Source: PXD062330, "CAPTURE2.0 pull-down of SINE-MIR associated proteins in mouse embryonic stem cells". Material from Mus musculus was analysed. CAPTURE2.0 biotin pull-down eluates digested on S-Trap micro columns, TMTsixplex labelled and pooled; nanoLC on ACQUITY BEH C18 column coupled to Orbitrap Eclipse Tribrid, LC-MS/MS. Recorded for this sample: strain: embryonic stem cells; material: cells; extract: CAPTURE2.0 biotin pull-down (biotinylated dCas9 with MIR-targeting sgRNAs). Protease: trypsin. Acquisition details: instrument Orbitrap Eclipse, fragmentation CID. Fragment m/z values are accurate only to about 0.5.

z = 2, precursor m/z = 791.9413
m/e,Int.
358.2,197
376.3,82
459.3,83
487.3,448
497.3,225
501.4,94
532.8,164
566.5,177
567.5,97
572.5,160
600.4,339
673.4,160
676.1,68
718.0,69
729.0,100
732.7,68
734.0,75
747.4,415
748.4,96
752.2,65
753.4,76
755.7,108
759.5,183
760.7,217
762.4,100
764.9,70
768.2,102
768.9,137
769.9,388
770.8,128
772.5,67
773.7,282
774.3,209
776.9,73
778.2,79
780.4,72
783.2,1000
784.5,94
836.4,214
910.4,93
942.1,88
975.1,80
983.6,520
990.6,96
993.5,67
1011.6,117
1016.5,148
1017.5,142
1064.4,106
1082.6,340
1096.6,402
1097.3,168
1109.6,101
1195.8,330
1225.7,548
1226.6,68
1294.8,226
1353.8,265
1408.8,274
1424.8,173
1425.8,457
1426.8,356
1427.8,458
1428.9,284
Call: [+229.1629]-QEIFYTAIVNR (99%)
Formula: C70[13C]4H116N17[15N]O20
Mass error: -2.4 ppm
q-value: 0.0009
From protein: Lymphocyte-specific helicase (Hells, Q60848)
Organism: Mus musculus
Marked peaks: y4 (501.4); y6 (673.4); y7 (836.4); y8 (983.6); y9 (1096.6); y10 (1225.7); b1 (358.2); b2 (487.3); b3 (600.4); b4 (747.4); b5 (910.4); b6 (1011.6); b7 (1082.6); b8 (1195.8); b9 (1294.8); b10 (1408.8); b6-H2O (993.5); a2 (459.3); y5 or a3 (572.5); precursor-H2O²⁺ (783.2); b4 M+1 (748.4); y10 M+1 (1226.6)